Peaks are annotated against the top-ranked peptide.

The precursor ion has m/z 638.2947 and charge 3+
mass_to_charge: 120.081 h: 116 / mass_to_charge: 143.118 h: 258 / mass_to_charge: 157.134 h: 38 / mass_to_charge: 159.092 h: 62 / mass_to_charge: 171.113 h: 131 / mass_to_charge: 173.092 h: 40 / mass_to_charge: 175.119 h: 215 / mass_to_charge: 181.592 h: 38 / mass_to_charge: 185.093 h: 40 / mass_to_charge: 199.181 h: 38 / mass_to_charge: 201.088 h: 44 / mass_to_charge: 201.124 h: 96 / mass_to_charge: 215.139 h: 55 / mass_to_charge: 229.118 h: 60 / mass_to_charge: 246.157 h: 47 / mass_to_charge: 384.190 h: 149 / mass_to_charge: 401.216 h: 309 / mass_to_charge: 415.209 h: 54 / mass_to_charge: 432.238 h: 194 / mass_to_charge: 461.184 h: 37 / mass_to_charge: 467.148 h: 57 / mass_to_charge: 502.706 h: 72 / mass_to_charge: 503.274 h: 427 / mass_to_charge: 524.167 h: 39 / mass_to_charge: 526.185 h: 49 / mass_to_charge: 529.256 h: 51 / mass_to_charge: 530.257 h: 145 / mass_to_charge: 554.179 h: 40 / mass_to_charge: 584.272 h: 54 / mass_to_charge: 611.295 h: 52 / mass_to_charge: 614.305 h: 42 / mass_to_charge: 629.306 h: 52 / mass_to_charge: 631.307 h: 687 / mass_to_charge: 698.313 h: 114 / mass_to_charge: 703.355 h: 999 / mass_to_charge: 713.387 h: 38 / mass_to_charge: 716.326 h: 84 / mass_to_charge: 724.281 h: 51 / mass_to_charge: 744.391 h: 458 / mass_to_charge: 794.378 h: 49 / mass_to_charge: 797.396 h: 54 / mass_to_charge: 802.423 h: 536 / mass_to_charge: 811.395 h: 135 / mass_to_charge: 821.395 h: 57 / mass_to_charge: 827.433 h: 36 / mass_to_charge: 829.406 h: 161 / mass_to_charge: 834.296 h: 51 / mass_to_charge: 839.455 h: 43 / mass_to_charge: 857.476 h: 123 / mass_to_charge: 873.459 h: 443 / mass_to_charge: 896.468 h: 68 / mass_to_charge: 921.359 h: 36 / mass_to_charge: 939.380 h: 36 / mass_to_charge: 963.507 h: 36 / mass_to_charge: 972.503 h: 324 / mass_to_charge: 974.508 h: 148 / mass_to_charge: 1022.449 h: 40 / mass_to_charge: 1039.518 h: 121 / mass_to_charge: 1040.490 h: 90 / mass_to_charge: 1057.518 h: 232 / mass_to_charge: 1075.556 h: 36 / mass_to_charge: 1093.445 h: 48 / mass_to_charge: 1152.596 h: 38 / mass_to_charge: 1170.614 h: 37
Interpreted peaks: y1 at 175.119 | y2 at 246.157 | y3 at 432.238 | y4 at 503.274 | y6 at 703.355 | y7 at 802.423 | y8 at 873.459 | y9 at 974.508 | y10 at 1075.556 | b2 at 171.113 | b4 at 524.167 | b6 at 724.281 | b8 at 939.380 | y3-NH3 at 415.209 | y5-H2O at 614.305 | b8-H2O at 921.359 | b10-H2O at 1093.445 | a2 at 143.118 | int(TA) at 173.092 | int(AE) at 201.088 | int(LS) at 201.124 | int(C(cys)ML) at 467.148 | int(C(cys)MLS) at 554.179 | immonium W at 159.092
Top hit: AVC(cys)MLSNTTAVAEAWAR [fairly confident, 85%]
Modified residues: cysteinylation on C3
Elemental formula: C79H129N23O26S3
Calculated monoisotopic mass: 1911.8641 Da
Precursor error: -1.0 ppm
Cleavages seen: 12 of 16
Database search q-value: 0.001
From protein: Tubulin alpha-1C chain (TUBA1C, Q9BQE3)
Species: Homo sapiens

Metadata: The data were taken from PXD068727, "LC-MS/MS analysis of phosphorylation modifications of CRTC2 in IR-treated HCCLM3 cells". The sample analysed here came from Homo sapiens. Conditions of this sample: strain: HCCLM3; material: cells; treatment: ionizing irradiation; extract: CRTC2 pull-down, tryptic digest. Proteins were subjected to digestion with trypsin. Run on Orbitrap Eclipse, fragmented with HCD.